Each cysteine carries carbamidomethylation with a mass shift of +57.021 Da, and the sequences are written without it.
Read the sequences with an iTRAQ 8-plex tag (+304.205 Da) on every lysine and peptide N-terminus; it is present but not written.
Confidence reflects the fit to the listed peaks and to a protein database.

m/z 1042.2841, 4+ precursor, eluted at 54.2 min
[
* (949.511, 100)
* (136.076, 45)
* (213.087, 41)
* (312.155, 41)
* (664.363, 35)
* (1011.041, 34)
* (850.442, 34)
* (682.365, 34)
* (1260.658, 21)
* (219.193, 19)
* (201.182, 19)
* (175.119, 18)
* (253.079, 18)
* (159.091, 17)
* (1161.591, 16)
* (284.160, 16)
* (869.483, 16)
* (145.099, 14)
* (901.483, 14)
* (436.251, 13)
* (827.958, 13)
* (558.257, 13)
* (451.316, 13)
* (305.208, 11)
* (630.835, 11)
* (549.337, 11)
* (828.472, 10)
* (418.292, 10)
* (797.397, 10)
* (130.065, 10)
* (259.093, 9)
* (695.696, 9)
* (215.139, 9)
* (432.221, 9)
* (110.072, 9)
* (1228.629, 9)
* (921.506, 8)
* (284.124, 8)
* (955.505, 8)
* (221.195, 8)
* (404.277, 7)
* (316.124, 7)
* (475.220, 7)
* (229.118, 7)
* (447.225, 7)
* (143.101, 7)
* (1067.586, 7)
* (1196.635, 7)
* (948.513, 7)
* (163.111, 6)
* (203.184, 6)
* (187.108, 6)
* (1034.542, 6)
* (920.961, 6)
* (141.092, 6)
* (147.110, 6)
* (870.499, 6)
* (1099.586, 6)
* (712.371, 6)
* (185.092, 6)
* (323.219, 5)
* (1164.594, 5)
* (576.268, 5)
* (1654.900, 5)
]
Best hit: MIDWVPDVYTSVEELPADM[+15.9949]PQSLKDHIQER (prob. 0.99)
Elemental formula: C170[13C]14H289N45[15N]2O58S2
Theoretical neutral mass: 4165.0961 Da
Intensity explained: 64%
Protein: Sodium potassium-transporting ATPase subunit beta (C7M84_008757, A0A3R7M5U5)
Measured neutral mass: 4165.107 Da
Fragment ions:
[
* (949.511, 100) "b5"
* (136.076, 45) "imm Y"
* (213.087, 41) "int(PD)"
* (312.155, 41) "int(VPD)"
* (664.363, 35) "b3"
* (1011.041, 34) "n/a"
* (850.442, 34) "b4"
* (682.365, 34) "y5"
* (1260.658, 21) "b8"
* (219.193, 19) "n/a"
* (201.182, 19) "n/a"
* (175.119, 18) "y1"
* (253.079, 18) "n/a"
* (159.091, 17) "imm W"
* (1161.591, 16) "b7"
* (284.160, 16) "n/a"
* (869.483, 16) "y12-64^2"
* (145.099, 14) "n/a"
* (901.483, 14) "y12^2"
* (436.251, 13) "b1"
* (827.958, 13) "y11^2"
* (558.257, 13) "n/a"
* (451.316, 13) "n/a"
* (305.208, 11) "n/a"
* (630.835, 11) "n/a"
* (549.337, 11) "b2"
* (828.472, 10) "n/a"
* (418.292, 10) "n/a"
* (797.397, 10) "y6"
* (130.065, 10) "n/a"
* (259.093, 9) "int(EE)"
* (695.696, 9) "y15^3"
* (215.139, 9) "n/a"
* (432.221, 9) "y3"
* (110.072, 9) "imm H"
* (1228.629, 9) "y18^2"
* (921.506, 8) "n/a"
* (284.124, 8) "int(PAD)"
* (955.505, 8) "n/a"
* (221.195, 8) "n/a"
* (404.277, 7) "n/a"
* (316.124, 7) "n/a"
* (475.220, 7) "int(PDVY)"
* (229.118, 7) "int(ID)"
* (447.225, 7) "n/a"
* (143.101, 7) "n/a"
* (1067.586, 7) "y16-64^2"
* (1196.635, 7) "n/a"
* (948.513, 7) "n/a"
* (163.111, 6) "n/a"
* (203.184, 6) "n/a"
* (187.108, 6) "int(SV)"
* (1034.542, 6) "n/a"
* (920.961, 6) "n/a"
* (141.092, 6) "n/a"
* (147.110, 6) "n/a"
* (870.499, 6) "n/a"
* (1099.586, 6) "y16^2"
* (712.371, 6) "n/a"
* (185.092, 6) "int(PD-28)"
* (323.219, 5) "n/a"
* (1164.594, 5) "n/a"
* (576.268, 5) "int(PDVYT)"
* (1654.900, 5) "y11"
]

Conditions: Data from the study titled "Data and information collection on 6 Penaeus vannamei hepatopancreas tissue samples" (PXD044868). The biological source of the sample is Penaeus vannamei. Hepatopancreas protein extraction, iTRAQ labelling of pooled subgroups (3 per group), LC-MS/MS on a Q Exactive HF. The sample: material: hepatopancreas; treatment: white spot syndrome virus infection; time: 12 h post infection. Cleaved with trypsin. The peptides were measured on Q Exactive HF.